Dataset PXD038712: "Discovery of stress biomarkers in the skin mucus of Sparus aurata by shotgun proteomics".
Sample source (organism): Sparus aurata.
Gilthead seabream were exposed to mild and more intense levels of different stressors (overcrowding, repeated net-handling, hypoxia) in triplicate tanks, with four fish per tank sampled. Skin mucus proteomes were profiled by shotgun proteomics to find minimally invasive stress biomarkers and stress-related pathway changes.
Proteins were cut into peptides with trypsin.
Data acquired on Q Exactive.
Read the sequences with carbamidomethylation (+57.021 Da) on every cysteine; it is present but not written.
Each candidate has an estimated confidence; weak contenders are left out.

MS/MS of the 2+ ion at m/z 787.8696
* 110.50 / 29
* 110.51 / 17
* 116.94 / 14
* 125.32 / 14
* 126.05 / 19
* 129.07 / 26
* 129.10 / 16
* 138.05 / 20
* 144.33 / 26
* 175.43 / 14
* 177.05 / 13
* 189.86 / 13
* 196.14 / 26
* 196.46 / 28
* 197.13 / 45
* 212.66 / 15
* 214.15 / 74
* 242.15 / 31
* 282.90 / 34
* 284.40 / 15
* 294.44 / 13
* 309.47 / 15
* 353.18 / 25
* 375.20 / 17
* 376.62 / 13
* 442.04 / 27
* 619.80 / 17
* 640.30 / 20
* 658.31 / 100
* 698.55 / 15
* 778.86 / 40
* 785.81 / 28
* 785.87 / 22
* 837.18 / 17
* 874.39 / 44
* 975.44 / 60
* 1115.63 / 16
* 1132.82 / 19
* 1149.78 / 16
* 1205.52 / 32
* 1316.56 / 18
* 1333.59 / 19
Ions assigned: 375.20 (y3 +NNK); 658.31 (y6 +PAD); 874.39 (y8 +SE); 975.44 (y9 +T); 1205.52 (y11 +TE); 1333.59 (y12 +Q); 242.15 (b2 +QI); 129.10 (y1-18); 640.30 (y6-18); 1316.56 (y12-17); 353.18 (b3-17); 214.15 (a2); 778.86 (precursor-18^2)
Sequence: QIQTETSEPADNNK
Conf.: 90%
Intensity explained: 46%
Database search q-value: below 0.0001
Species: Sparus aurata
Neutral mass: 1573.725 Da